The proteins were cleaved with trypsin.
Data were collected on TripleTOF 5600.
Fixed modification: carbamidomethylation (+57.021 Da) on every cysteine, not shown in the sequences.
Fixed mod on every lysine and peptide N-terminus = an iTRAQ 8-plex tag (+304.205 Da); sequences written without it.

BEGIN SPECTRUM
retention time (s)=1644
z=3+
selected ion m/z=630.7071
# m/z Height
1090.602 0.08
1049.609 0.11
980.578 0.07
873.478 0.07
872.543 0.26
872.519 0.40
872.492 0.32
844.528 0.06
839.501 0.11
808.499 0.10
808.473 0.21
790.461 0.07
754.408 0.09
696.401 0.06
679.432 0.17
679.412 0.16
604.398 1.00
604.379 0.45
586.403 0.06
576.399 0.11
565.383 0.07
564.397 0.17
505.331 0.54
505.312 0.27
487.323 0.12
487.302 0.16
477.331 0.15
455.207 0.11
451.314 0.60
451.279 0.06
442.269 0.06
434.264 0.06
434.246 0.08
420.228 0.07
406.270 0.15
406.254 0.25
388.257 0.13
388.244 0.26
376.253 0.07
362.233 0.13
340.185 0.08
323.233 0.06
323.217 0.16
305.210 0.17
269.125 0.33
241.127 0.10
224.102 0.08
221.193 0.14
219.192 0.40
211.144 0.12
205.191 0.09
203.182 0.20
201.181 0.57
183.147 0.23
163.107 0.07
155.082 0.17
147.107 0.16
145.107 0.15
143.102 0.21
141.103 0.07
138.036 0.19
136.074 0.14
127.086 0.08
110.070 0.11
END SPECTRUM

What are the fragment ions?
451.314 y1; 564.397 y2; 679.432 y3; 808.473 y4; 406.254 b1; 505.331 b2; 604.398 b3; 872.519 b6; 790.461 y4-H2O; 487.323 b2-H2O; 477.331 a2; 576.399 a3; 269.125 int(PGN); 340.185 int(PLE)

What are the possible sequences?
* TVVPGNPLEDIK, almost certain

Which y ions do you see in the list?
y1, y2, y3 and y4.

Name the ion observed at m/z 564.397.
What appears at m/z 564.397 is y2, namely the last 2 residues (IK), charge 1+.

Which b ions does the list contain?
b1, b2, b3 and b6.

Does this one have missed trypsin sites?
No missed sites.